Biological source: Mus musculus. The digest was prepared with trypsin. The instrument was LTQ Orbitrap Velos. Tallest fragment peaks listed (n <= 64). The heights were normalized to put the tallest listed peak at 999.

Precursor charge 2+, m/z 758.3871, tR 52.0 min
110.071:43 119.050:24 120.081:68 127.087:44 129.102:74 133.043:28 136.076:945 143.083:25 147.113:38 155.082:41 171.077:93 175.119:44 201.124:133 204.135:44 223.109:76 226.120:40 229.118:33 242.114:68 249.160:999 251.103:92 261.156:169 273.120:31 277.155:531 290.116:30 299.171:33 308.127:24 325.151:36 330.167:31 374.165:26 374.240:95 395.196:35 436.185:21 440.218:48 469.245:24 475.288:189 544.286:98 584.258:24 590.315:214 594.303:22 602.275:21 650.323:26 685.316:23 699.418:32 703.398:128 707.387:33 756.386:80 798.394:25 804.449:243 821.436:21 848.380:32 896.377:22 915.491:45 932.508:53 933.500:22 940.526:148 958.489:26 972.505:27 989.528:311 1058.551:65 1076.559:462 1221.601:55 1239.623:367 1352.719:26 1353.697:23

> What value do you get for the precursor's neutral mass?
1514.760 Da, obtained as 2 × (m/z − 1.00728).

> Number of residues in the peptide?
14 amino acid residues.

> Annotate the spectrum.
147.113 [y(1)], 204.135 [y(2)], 261.156 [y(3)], 374.240 [y(4)], 475.288 [y(5)], 590.315 [y(6)], 703.398 [y(7)], 804.449 [y(8)], 932.508 [y(9)], 989.528 [y(10)], 1076.559 [y(11)], 1239.623 [y(12)], 1352.719 [y(13)], 277.155 [b(2)], 440.218 [b(3)], 129.102 [y(1)-H2O], 972.505 [y(10)-NH3], 1058.551 [y(11)-H2O], 249.160 [a(2)], 201.124 [LD-CO internal], 223.109 [YS-CO internal], 229.118 [LD internal], 251.103 [YS internal], 273.120 [SGQ internal], 290.116 [YSG-H2O internal], 308.127 [YSG internal], 330.167 [TLD internal], 374.165 [SGQT internal], 436.185 [YSGQ internal], 136.076 [imm(Y)]

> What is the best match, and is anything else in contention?
YLYSGQTLDTLGGK
Certainty: 99%
Other possibilities: nothing close

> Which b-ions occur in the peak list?
b2 and b3.

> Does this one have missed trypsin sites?
Zero.